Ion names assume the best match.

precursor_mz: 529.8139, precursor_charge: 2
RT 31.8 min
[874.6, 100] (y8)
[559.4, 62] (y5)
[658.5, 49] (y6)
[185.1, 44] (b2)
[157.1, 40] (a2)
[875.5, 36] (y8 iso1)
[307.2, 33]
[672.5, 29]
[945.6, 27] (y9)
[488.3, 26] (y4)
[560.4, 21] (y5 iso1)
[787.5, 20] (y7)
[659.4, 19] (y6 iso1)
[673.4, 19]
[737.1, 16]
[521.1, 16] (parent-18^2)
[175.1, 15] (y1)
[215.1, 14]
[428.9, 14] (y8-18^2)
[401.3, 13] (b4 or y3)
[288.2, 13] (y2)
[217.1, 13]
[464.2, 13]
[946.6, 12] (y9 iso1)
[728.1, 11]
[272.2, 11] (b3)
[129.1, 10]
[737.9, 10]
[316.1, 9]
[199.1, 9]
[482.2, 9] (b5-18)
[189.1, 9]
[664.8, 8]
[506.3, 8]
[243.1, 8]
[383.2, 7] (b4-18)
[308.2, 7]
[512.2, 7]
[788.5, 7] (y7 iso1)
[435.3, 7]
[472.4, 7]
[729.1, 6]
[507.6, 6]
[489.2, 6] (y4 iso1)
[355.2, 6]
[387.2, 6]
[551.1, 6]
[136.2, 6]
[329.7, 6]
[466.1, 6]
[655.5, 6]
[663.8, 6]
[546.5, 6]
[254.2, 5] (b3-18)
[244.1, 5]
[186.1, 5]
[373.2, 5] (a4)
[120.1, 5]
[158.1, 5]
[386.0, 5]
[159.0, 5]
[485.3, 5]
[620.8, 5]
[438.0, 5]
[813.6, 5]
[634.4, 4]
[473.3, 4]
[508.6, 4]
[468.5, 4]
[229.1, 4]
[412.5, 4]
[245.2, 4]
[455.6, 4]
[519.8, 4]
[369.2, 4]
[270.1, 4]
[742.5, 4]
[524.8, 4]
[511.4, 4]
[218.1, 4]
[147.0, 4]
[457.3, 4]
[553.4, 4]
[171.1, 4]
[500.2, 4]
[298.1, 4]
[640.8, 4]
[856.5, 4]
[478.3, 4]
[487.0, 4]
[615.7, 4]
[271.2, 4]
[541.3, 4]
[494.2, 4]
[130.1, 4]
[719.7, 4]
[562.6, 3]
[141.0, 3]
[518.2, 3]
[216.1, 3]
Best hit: LASEVASIIR
Estimated confidence: secure
Modified residues: none
Elemental formula: C46H83N13O15
Precursor mass error: +0.1 ppm
Explained intensity: 54%
Organism: Ruminiclostridium cellulolyticum

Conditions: Sample conditions: organism: Ruminiclostridium cellulolyticum + Desulfovibrio vulgaris + Methanospirillum hungatei + Methanosaeta concilii; strain: H10 + Hildenborough + JF-1 + GP6; material: cells (quad-culture cell pellet); medium: modified VM medium with 10 g/L cellulose. Proteolysis: trypsin. MS2 spectra: HCD, acquired on LTQ Orbitrap Elite. The fragment scans are low resolution (about ±0.5 m/z).